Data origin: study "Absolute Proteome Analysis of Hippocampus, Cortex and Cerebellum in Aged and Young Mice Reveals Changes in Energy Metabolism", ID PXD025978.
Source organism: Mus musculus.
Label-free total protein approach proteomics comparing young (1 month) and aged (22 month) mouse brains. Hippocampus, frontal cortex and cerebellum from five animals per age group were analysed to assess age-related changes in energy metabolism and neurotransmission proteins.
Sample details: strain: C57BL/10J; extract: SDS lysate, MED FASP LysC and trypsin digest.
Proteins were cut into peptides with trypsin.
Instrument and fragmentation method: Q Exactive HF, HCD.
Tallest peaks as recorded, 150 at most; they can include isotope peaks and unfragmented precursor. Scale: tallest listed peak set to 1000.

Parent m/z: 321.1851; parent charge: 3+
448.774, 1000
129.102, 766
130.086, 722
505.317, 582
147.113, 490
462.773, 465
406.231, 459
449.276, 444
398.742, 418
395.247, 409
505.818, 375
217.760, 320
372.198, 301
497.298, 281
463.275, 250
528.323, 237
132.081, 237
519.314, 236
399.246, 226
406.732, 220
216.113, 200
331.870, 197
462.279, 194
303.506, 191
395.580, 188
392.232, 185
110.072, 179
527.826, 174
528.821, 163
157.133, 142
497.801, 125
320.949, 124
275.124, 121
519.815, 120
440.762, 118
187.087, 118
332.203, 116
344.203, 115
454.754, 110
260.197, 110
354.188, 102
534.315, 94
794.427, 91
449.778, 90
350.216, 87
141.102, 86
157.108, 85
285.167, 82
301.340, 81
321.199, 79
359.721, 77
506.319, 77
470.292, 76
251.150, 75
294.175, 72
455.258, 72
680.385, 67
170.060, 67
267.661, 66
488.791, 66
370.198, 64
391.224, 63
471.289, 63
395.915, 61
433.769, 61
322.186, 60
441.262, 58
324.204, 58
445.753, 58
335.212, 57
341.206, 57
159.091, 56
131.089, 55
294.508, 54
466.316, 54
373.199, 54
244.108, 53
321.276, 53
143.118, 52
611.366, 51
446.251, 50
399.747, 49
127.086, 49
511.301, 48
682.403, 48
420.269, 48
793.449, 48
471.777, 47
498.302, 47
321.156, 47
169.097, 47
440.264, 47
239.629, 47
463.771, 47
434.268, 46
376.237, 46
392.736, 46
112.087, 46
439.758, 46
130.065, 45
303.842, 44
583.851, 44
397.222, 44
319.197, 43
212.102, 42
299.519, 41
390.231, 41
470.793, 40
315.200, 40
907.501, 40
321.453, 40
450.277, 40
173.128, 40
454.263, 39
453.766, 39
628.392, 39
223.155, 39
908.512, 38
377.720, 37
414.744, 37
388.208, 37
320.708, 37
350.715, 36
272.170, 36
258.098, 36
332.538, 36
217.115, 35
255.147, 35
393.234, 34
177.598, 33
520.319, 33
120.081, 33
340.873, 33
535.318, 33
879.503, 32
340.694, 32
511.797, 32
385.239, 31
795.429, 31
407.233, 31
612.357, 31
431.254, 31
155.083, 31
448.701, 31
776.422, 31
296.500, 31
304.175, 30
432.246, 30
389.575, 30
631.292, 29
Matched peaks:
m/z 110.072: immonium H
m/z 129.102: y1-H2O
m/z 130.086: y1-NH3
m/z 131.089: y1-NH3 13C
m/z 147.113: y1
m/z 159.091: immonium W
m/z 216.113: a2
m/z 217.115: a2 13C
m/z 244.108: b2
m/z 260.197: y2
m/z 267.661: y4++
m/z 324.204: y5++
m/z 359.721: y6++
m/z 534.315: y4
m/z 535.318: y4 13C
Suggested sequence: GWALHHLK (prob. 0.95)
Mods: none; Elemental formula: C46H68N14O9; Calculated mass: 960.5294 Da; Explained intensity: 18%; Backbone bonds with an ion: 5 of 7; Precursor neutral mass: 960.533 Da; Order not shown by the fragments: G1-W2